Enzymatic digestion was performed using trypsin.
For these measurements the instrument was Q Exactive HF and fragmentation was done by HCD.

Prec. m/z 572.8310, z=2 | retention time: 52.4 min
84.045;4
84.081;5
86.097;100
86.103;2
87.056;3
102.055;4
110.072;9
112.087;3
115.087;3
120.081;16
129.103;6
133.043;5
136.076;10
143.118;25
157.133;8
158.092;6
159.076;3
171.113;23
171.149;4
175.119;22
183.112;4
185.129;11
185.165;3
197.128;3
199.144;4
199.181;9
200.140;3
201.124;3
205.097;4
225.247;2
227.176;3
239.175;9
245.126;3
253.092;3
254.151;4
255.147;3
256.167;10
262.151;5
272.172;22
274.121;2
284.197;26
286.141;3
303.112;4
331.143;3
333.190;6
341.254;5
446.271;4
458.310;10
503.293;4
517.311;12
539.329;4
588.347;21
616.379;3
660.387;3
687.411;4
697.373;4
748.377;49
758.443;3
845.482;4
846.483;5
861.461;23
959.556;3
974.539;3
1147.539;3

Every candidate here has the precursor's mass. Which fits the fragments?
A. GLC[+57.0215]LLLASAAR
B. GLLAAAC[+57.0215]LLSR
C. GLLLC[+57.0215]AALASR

Answer: C

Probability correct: 0.99
Matched peaks: 175.119 = y1 | 262.151 = y2 | 333.190 = y3 | 446.271 = y4 | 517.311 = y5 | 588.347 = y6 | 748.377 = y7 | 861.461 = y8 | 974.539 = y9 | 171.113 = b2 | 284.197 = b3 | 158.092 = y1-NH3 | 245.126 = y2-NH3 | 143.118 = a2 | 157.133 = int AL-CO | 159.076 = int AS | 185.129 = int AL | 199.181 = int LL-CO | 227.176 = int LL | 256.167 = int AAL | 274.121 = int LC[+57.0215] | 303.112 = int C[+57.0215]AA | 86.097 = Imm-L/I | 112.087 = Imm-R-NH3 | 133.043 = Imm-C(cam)